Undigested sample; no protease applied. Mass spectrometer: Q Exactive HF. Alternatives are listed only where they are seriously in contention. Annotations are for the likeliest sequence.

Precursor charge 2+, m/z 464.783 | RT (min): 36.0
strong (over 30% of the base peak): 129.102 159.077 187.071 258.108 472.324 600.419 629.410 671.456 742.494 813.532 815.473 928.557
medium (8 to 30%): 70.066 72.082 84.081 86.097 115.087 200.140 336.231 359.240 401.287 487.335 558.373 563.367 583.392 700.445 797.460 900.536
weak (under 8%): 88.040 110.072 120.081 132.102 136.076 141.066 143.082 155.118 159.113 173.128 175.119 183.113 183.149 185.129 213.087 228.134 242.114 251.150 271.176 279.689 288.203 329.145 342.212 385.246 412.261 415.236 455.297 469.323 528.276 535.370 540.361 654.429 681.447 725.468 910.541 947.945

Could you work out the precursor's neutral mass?
Neutral mass = 2 × (m/z − 1.00728) = 927.551 Da.

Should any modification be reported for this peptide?
No modifications to list.

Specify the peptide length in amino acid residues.
9 residues long.

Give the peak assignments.
132.102,y1
288.203,y2
401.287,y3
472.324,y4
600.419,y5
671.456,y6
336.231,y6 2+
742.494,y7
813.532,y8
187.071,b2
258.108,b3
329.145,b4
528.276,b6
797.460,b8
271.176,y2-NH3
455.297,y4-NH3
583.392,y5-NH3
654.429,y6-NH3
725.468,y7-NH3
88.040,a1
159.077,a2
928.557,prec
115.087,int. AA-CO
143.082,int. AA
185.129,int. AL
200.140,int. AK
342.212,int. AAAK
469.323,int. KALR
84.081,immonium K-NH3
86.097,immonium L/I

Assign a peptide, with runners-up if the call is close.
DAAAKALRI [0.99]

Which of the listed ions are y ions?
y1, y2, y3, y4, y5, y6, y7 and y8.